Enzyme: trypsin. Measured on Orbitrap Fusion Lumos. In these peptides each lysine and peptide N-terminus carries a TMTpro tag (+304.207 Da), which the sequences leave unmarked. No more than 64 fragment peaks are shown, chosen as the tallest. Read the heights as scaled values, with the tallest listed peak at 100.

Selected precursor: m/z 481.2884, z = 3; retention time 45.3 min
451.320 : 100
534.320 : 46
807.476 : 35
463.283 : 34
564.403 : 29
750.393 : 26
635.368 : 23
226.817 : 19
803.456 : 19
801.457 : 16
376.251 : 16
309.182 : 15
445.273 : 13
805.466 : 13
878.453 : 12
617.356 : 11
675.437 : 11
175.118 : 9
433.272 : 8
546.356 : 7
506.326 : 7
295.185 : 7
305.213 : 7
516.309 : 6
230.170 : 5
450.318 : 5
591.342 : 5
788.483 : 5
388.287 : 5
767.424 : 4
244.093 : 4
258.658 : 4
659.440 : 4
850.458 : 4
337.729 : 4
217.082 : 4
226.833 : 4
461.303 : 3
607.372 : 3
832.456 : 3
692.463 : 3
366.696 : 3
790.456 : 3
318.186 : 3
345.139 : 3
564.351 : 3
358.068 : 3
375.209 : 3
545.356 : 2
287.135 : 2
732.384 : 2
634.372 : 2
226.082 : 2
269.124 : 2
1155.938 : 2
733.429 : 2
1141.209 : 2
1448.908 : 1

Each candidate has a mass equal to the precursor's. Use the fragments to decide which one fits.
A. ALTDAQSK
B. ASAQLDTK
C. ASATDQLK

The answer is C. b and y ions that find a matching peak: 2 for A, 4 for B and 9 for C.

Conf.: secure
Marked peaks: [(451.320, "y1"), (564.403, "y2"), (692.463, "y3"), (376.251, "b1"), (463.283, "b2"), (534.320, "b3"), (635.368, "b4"), (750.393, "b5"), (878.453, "b6"), (675.437, "y3-NH3"), (790.456, "y4-NH3"), (445.273, "b2-H2O"), (516.309, "b3-H2O"), (617.356, "b4-H2O"), (732.384, "b5-H2O"), (506.326, "a3"), (607.372, "a4"), (850.458, "a6"), (217.082, "int(TD)"), (244.093, "int(DQ)"), (345.139, "int(TDQ)"), (305.213, "intact tag")]